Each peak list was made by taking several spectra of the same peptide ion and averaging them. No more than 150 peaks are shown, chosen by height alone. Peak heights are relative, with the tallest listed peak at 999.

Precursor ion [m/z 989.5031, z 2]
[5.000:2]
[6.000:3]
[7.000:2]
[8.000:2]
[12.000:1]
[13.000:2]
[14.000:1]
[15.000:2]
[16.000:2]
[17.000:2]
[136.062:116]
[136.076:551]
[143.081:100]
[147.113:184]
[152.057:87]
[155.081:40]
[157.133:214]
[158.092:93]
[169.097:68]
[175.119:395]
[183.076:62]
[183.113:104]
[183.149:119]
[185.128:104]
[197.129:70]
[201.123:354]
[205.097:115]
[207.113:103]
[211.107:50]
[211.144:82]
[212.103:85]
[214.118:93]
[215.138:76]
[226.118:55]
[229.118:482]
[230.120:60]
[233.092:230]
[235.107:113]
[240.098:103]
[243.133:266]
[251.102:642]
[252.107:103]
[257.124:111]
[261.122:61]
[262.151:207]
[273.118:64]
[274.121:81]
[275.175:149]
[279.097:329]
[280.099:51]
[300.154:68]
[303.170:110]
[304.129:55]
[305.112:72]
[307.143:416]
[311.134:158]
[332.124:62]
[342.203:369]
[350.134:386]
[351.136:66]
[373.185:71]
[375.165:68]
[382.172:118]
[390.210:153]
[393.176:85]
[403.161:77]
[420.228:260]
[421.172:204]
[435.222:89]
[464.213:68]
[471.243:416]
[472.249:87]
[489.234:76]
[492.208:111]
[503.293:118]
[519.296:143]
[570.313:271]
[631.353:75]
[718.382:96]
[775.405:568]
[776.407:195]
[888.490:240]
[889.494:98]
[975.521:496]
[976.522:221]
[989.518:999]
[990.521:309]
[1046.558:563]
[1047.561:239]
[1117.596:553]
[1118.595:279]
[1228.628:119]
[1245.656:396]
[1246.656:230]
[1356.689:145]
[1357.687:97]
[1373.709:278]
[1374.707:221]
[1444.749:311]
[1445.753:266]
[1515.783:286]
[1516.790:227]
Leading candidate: ALN(deam)YAAQQAASLGSQLQSR (0.99)
Chemical formula: C83H136N26O30 | Theoretical neutral mass: 1976.9916 Da | Bonds covered: 17 of 18
Fragment matches: 136.08 = imm(Y) | 143.08 = int(AA) | 157.13 = a2+ | 158.09 = y1-NH3+ | 175.12 = y1+ | 183.11 = int(SL-H2O) | 185.13 = b2+ | 201.12 = int(SL) | 207.11 = int(YA-CO) | 229.12 = int(LN(deam)) | 230.12 = int(LN(deam)) 13C | 235.11 = int(YA) | 251.10 = int(N(deam)Y-CO) | 252.11 = int(N(deam)Y-CO) 13C | 257.12 = int(QQ) | 262.15 = y2+ | 273.12 = int(GSQ) | 279.10 = int(N(deam)Y) | 280.10 = int(N(deam)Y) 13C | 300.15 = b3+ | 350.13 = int(N(deam)YA) | 351.14 = int(N(deam)YA) 13C | 373.19 = y3-NH3+ | 390.21 = y3+ | 421.17 = int(N(deam)YAA) | 503.29 = y4+ | 631.35 = y5+ | 718.38 = y6+ | 775.41 = y7+ | 776.41 = y7+ 13C | 888.49 = y8+ | 889.49 = y8+ 13C | 975.52 = y9+ | 976.52 = y9+ 13C | 1046.56 = y10+ | 1047.56 = y10+ 13C | 1117.60 = y11+ | 1118.60 = y11+ 13C | 1228.63 = y12-NH3+ | 1245.66 = y12+ | 1246.66 = y12+ 13C | 1356.69 = y13-NH3+ | 1357.69 = y13-NH3+ 13C | 1373.71 = y13+ | 1374.71 = y13+ 13C | 1444.75 = y14+ | 1445.75 = y14+ 13C | 1515.78 = y15+ | 1516.79 = y15+ 13C

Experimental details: The sample analysed here came from Escherichia coli. Fragmentation was done with HCD.